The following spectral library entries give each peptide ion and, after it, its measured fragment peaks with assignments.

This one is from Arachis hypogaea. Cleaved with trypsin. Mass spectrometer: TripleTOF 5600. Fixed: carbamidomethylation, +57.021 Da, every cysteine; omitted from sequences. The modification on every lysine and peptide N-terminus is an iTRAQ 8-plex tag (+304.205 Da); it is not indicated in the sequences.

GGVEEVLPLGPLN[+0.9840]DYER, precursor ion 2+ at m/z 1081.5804
mz=141.10 | rel_int=308
mz=143.10 | rel_int=530
mz=145.10 | rel_int=498
mz=147.11 | rel_int=340
mz=175.12 | rel_int=283
mz=201.18 | rel_int=559
mz=219.19 | rel_int=654
mz=221.20 | rel_int=352
mz=255.08 | rel_int=280
mz=257.09 | rel_int=627
mz=305.20 | rel_int=280
mz=374.14 | rel_int=277
mz=419.26 | rel_int=381 | id=b2
mz=451.32 | rel_int=472
mz=467.22 | rel_int=936 | id=y3
mz=489.33 | rel_int=266
mz=518.33 | rel_int=430 | id=b3
mz=538.34 | rel_int=372
mz=539.26 | rel_int=342 | id=y9++
mz=539.28 | rel_int=311
mz=539.29 | rel_int=405
mz=582.24 | rel_int=690
mz=582.26 | rel_int=719 | id=y4
mz=582.28 | rel_int=999
mz=647.35 | rel_int=372
mz=647.38 | rel_int=433
mz=664.37 | rel_int=434
mz=697.28 | rel_int=567 | id=y5
mz=739.40 | rel_int=359
mz=776.42 | rel_int=685 | id=b5
mz=812.46 | rel_int=324
mz=822.44 | rel_int=356
mz=835.57 | rel_int=372
mz=839.42 | rel_int=326
mz=848.46 | rel_int=397
mz=875.45 | rel_int=313
mz=875.47 | rel_int=784 | id=b6
mz=875.51 | rel_int=268
mz=907.42 | rel_int=286 | id=y7
mz=947.51 | rel_int=613
mz=951.47 | rel_int=294
mz=964.43 | rel_int=405 | id=y8
mz=968.48 | rel_int=469
mz=968.53 | rel_int=313
mz=969.50 | rel_int=277
mz=988.52 | rel_int=279
mz=988.55 | rel_int=880 | id=b7
mz=988.57 | rel_int=911
mz=988.60 | rel_int=435
mz=1045.54 | rel_int=410
mz=1062.52 | rel_int=343
mz=1063.51 | rel_int=521
mz=1063.55 | rel_int=321
mz=1174.55 | rel_int=405
mz=1174.57 | rel_int=726 | id=y10
mz=1174.61 | rel_int=746
mz=1217.68 | rel_int=854
mz=1281.62 | rel_int=405
mz=1281.67 | rel_int=279
mz=1281.68 | rel_int=757
mz=1288.68 | rel_int=341
mz=1343.69 | rel_int=378
mz=1400.75 | rel_int=276
mz=1465.82 | rel_int=277
How sure: 98%

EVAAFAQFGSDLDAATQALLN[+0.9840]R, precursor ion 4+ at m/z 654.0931
mz=145.10 | rel_int=200
mz=163.11 | rel_int=194
mz=175.12 | rel_int=390
mz=191.11 | rel_int=411
mz=200.10 | rel_int=213
mz=201.12 | rel_int=175
mz=201.18 | rel_int=274
mz=219.11 | rel_int=176
mz=219.20 | rel_int=239
mz=229.12 | rel_int=175
mz=242.08 | rel_int=233
mz=255.09 | rel_int=352
mz=259.10 | rel_int=567
mz=290.15 | rel_int=195 | id=y2
mz=305.15 | rel_int=234
mz=307.14 | rel_int=155
mz=391.16 | rel_int=274
mz=403.23 | rel_int=420 | id=y3
mz=407.17 | rel_int=147
mz=418.26 | rel_int=174
mz=434.25 | rel_int=280 | id=b1
mz=434.27 | rel_int=236
mz=435.26 | rel_int=213
mz=451.31 | rel_int=256
mz=451.33 | rel_int=294
mz=490.26 | rel_int=155
mz=516.31 | rel_int=331 | id=y4
mz=533.32 | rel_int=671 | id=b2
mz=538.35 | rel_int=184
mz=550.36 | rel_int=143
mz=562.33 | rel_int=273
mz=587.35 | rel_int=528 | id=y5
mz=596.34 | rel_int=195
mz=604.34 | rel_int=353
mz=604.37 | rel_int=626 | id=b3
mz=610.40 | rel_int=141
mz=619.28 | rel_int=147
mz=647.39 | rel_int=179
mz=661.38 | rel_int=287
mz=675.39 | rel_int=919
mz=675.41 | rel_int=999 | id=b4
mz=675.44 | rel_int=318
mz=696.43 | rel_int=141
mz=697.39 | rel_int=194
mz=698.41 | rel_int=179
mz=715.39 | rel_int=223
mz=715.43 | rel_int=351
mz=816.44 | rel_int=157
mz=816.46 | rel_int=157 | id=y7
mz=816.48 | rel_int=332
mz=817.46 | rel_int=256
mz=819.40 | rel_int=141
mz=822.47 | rel_int=508 | id=b5
mz=822.50 | rel_int=205
mz=887.49 | rel_int=458 | id=y8
mz=887.53 | rel_int=196
mz=888.51 | rel_int=189
mz=893.50 | rel_int=298 | id=b6
mz=919.59 | rel_int=179
mz=944.53 | rel_int=174
mz=959.55 | rel_int=209
mz=1021.59 | rel_int=180
mz=1055.55 | rel_int=223 | id=y10-H2O
mz=1073.56 | rel_int=166 | id=y10
How sure: 99%

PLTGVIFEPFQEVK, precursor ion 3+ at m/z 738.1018
mz=136.08 | rel_int=234
mz=141.10 | rel_int=87
mz=143.10 | rel_int=237
mz=145.11 | rel_int=207
mz=147.11 | rel_int=144
mz=175.12 | rel_int=85
mz=183.15 | rel_int=243
mz=201.19 | rel_int=493
mz=203.19 | rel_int=129
mz=217.14 | rel_int=303
mz=219.20 | rel_int=366
mz=221.20 | rel_int=84
mz=226.12 | rel_int=96
mz=233.13 | rel_int=129
mz=233.17 | rel_int=84
mz=235.12 | rel_int=90
mz=245.13 | rel_int=120
mz=255.09 | rel_int=285
mz=259.10 | rel_int=114
mz=259.15 | rel_int=87
mz=277.13 | rel_int=90
mz=305.20 | rel_int=123
mz=305.22 | rel_int=201
mz=330.14 | rel_int=98
mz=340.19 | rel_int=226
mz=370.17 | rel_int=132
mz=373.19 | rel_int=210
mz=398.22 | rel_int=115
mz=404.29 | rel_int=257
mz=419.25 | rel_int=87
mz=451.32 | rel_int=947 | id=y1
mz=453.24 | rel_int=81
mz=455.24 | rel_int=183
mz=487.36 | rel_int=95 | id=a2
mz=502.24 | rel_int=93
mz=515.36 | rel_int=93 | id=b2
mz=550.38 | rel_int=278
mz=550.39 | rel_int=249 | id=y2
mz=588.41 | rel_int=81
mz=614.39 | rel_int=171
mz=647.36 | rel_int=107
mz=673.41 | rel_int=459 | id=b4
mz=673.44 | rel_int=244
mz=679.43 | rel_int=193 | id=y3
mz=744.49 | rel_int=120 | id=a5
mz=744.52 | rel_int=120
mz=746.45 | rel_int=84
mz=772.49 | rel_int=999 | id=b5
mz=779.40 | rel_int=201
mz=797.41 | rel_int=228
mz=807.49 | rel_int=114 | id=y4
mz=824.51 | rel_int=114
mz=824.53 | rel_int=96
mz=878.47 | rel_int=133
mz=885.53 | rel_int=129
mz=885.57 | rel_int=415 | id=b6
mz=885.61 | rel_int=112
mz=896.46 | rel_int=84
mz=896.48 | rel_int=111
mz=896.51 | rel_int=87
mz=1051.61 | rel_int=144 | id=y6
mz=1161.68 | rel_int=162 | id=b8
mz=1161.73 | rel_int=84
mz=1226.61 | rel_int=135
How sure: 99%